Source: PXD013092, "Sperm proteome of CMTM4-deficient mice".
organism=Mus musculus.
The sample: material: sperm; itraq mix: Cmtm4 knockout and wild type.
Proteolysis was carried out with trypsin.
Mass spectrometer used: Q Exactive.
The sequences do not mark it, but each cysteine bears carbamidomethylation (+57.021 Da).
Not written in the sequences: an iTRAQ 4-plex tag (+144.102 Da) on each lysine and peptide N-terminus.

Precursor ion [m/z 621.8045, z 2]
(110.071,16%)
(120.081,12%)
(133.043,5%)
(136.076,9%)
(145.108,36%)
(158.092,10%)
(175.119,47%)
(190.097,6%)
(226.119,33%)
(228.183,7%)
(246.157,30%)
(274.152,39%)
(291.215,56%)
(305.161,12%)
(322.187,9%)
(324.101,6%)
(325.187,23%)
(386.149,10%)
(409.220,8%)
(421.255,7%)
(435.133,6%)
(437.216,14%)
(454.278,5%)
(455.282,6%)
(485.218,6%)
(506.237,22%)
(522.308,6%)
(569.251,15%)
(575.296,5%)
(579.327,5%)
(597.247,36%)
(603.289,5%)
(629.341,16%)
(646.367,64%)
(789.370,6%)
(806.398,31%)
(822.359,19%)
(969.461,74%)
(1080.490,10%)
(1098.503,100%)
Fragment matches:
* 120.081 = immonium F
* 133.043 = immonium C(cam)
* 136.076 = immonium Y
* 145.108 = cleaved tag
* 158.092 = y1-NH3
* 175.119 = y1
* 226.119 = int(PQ)
* 246.157 = a1
* 274.152 = b1
* 305.161 = y2-NH3
* 322.187 = y2
* 324.101 = int(YC)
* 325.187 = int(PQV)
* 386.149 = int(CPQ)
* 409.220 = a2
* 421.255 = y3
* 437.216 = b2
* 485.218 = int(CPQV)
* 569.251 = a3
* 597.247 = b3
* 629.341 = y5-NH3
* 646.367 = y5
* 789.370 = y6-NH3
* 806.398 = y6
* 822.359 = b5
* 969.461 = y7
Top candidate: EYCPQVFR, probability 99%
Modifications: only the fixed ones
Explained intensity: 70%
Bond coverage: 6 of 7
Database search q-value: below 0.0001
Protein: Phosphatidylinositol 5-phosphate 4-kinase type-2 gamma (Pip4k2c, Q91XU3)
Location: 102-109
Observed mass: 1241.594 Da
Stretches of unproven order: P4-Q5